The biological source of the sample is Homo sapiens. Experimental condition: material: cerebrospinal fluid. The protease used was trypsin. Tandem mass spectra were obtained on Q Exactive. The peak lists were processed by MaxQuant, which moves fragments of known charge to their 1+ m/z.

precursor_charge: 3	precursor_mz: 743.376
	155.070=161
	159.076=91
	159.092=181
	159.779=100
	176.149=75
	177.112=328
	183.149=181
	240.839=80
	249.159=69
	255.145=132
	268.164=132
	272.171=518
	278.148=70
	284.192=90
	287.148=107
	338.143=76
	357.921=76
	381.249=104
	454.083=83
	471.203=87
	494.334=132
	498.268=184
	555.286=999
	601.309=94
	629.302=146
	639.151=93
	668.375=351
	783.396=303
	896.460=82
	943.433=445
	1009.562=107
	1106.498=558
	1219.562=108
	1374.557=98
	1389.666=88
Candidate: SAGWNIPIGLLYC[Carbamidomethyl]DLPE[Carbamidomethyl]PR (more likely than not, 75%)
Marked peaks: b2 159.076; imm W 159.092; y2-17 255.145; internal-PIG 268.164; y2 272.171; y4^2 278.148; internal-IPIG 381.249; internal-PIGLL 494.334; y4 555.286; a6 601.309; b6 629.302; y5 668.375; y6 783.396; b9 896.460; y7 943.433; y8 1106.498; y9 1219.562; y11 1389.666